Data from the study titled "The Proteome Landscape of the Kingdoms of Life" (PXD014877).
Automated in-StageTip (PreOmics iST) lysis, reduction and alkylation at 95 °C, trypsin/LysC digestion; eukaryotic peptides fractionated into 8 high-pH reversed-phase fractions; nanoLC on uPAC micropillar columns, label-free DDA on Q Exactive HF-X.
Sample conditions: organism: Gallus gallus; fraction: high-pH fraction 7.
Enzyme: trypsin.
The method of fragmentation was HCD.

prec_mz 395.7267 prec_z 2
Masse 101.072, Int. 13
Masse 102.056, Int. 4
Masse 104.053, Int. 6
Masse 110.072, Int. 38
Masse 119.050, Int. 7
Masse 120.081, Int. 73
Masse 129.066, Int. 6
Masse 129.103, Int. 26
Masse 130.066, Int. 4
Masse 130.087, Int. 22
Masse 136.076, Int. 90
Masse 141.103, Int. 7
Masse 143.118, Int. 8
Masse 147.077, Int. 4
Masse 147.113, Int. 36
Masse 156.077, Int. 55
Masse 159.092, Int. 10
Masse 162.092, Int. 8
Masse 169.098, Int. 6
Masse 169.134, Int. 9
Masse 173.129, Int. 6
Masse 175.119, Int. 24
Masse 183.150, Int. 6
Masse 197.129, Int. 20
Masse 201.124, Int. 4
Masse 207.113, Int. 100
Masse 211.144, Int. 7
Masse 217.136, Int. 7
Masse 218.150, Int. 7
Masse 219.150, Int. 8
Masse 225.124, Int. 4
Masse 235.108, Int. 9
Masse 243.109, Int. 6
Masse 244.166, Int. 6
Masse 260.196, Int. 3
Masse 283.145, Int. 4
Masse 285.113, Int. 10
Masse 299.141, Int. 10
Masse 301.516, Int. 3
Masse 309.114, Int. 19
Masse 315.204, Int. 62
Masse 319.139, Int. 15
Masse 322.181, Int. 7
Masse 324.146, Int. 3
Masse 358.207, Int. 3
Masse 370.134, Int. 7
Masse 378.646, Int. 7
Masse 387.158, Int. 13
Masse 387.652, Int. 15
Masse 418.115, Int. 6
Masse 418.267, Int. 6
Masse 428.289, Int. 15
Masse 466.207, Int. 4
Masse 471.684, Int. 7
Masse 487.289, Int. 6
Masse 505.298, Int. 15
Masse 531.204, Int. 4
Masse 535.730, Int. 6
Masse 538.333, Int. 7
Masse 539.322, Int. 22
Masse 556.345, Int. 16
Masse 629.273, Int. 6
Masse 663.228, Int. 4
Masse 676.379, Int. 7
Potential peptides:
  SFQLPAK (0.99)
Molecular formula: C37H59N9O10; Calculated mass: 789.4385 Da; Mass error: +0.5 ppm; Measured neutral mass: 789.439 Da; Order not shown by the fragments: S1-F2
Fragment annotation: a2 (207.113) | imm F (120.081) | y3 (315.204) | y1 (147.113) | y1-H2O (129.103) | y5-NH3 (539.322) | y1-NH3 (130.087) | y5 (556.345) | y4 (428.289) | imm Q (101.072) | b2 (235.108) | y2 (218.150) | y2-NH3 (201.124)